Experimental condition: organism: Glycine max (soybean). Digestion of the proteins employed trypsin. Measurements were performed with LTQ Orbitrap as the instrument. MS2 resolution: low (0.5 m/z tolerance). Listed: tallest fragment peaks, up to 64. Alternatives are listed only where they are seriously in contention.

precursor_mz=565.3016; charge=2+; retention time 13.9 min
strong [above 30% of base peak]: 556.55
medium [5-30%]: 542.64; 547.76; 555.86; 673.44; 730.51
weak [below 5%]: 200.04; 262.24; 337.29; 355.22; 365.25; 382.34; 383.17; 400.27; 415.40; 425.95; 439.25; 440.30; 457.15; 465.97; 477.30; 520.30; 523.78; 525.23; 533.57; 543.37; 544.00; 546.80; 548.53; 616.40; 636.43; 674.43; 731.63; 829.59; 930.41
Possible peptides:
* QATVGPVNTSR (very strong)
Mods: none | Formula: C46H80N16O17 | Precursor mass error: -0.1 ppm | Share of listed intensity explained: 70% | Residues the ladder does not order: Q1-A2, P6-V7, N8-R11
Peak assignments:
| m/z | ion |
|---|---|
| 382.34 | b(4)-H2O |
| 383.17 | b(4)-NH3 |
| 415.40 | y(8)^2 |
| 440.30 | b(5)-NH3 |
| 465.97 | y(9)^2 |
| 477.30 | y(4) |
| 556.55 | precursor-H2O^2 |
| 673.44 | y(6) |
| 674.43 | y(6) iso1 |
| 730.51 | y(7) |
| 731.63 | y(7) iso1 |
| 829.59 | y(8) |
| 930.41 | y(9) |